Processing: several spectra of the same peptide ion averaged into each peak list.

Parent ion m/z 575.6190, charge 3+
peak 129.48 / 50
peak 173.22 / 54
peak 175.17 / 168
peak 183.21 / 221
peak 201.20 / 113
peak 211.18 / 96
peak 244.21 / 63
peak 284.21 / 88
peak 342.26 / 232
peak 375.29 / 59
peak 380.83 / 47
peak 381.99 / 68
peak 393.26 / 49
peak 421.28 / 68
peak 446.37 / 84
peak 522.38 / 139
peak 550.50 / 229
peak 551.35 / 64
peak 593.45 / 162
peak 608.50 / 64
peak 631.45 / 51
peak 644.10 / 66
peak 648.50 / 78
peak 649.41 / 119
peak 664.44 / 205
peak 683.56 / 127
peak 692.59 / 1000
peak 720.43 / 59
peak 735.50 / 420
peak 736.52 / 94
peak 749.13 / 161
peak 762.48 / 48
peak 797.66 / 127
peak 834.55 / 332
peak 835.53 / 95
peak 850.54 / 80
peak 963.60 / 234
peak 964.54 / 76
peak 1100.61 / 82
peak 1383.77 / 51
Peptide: MPLPADHEVAAAFAER
Est. probability: 99%
PTMs: none | Formula: C76H117N21O23S | Intensity explained: 78%
Annotation: 175.17 y1; 201.20 a2; 211.18 b2-H2O; 342.26 b3; 375.29 y3; 381.99 b7^2; 421.28 b4-H2O; 446.37 b8^2; 522.38 y4; 593.45 y5; 608.50 y11^2; 644.10 y12^2; 664.44 y6; 683.56 y13-H2O^2; 692.59 y13^2; 735.50 y7; 736.52 y7 M+1; 749.13 y14^2; 762.48 b7; 797.66 y15^2; 834.55 y8; 835.53 y8 M+1; 963.60 y9; 964.54 y9 M+1; 1100.61 y10; 1383.77 y13

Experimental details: Source species: Zea mays. Precursors were fragmented using HCD. Expect fragment mass errors of up to 0.5 m/z.